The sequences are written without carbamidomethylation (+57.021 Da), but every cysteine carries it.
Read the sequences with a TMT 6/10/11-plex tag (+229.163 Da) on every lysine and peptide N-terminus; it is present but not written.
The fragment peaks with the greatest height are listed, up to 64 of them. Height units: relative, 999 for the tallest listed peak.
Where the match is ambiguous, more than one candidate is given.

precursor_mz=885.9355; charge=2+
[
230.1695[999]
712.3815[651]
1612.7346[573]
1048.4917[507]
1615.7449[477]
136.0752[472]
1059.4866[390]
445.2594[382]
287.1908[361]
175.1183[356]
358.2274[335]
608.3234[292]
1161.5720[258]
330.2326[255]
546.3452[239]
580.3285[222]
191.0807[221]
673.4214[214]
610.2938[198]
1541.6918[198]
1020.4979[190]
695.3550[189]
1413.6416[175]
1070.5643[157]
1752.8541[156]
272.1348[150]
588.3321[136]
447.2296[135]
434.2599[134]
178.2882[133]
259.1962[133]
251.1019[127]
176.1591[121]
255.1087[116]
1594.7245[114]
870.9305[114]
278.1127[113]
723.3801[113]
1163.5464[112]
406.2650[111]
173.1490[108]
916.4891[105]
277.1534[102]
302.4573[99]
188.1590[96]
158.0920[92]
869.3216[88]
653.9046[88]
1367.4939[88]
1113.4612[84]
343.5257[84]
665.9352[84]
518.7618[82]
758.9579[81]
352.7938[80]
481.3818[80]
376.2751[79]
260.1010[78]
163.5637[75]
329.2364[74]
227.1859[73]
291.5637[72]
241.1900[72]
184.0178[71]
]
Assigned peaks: y_1 +R = 175.1183 | y_4 +SAN = 447.2296 | y_5 +Y = 610.2938 | y_6 +L = 723.3801 | y_9 +SW[+3.9949]Y = 1163.5464 | y_11 +SY = 1413.6416 | b_1 +G = 287.1908 | b_2 +A = 358.2274 | b_3 +S = 445.2594 | b_4 +Y = 608.3234 | b_5 +S = 695.3550 | b_7 +W[+3.9949]Y = 1048.4917 | b_8 +L = 1161.5720 | y_1-17 = 158.0920 | y_2-17 = 272.1348 | y_8-17 = 1059.4866 | a_1 = 259.1962 | a_2 = 330.2326 | a_4 = 580.3285 | a_7 = 1020.4979 | imm. Y = 136.0752 | whole tag = 230.1695
Rank 1: GASYSW[+3.9949]YLYSANR
Reliability: 90%
Modifications: oxidation to kynurenine on W6
Elemental formula: C78[13C]4H116N19[15N]O24
Calculated mass: 1769.8576 Da
Precursor mass error: -0.6 ppm
Intensity explained: 51%
Backbone bonds with an ion: 9 of 12
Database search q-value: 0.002
Residues whose order the peaks leave open: W6-Y7, S10-N12

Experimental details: Digestion was done with trypsin. The mass spectrometer used for acquisition was Orbitrap Fusion Lumos.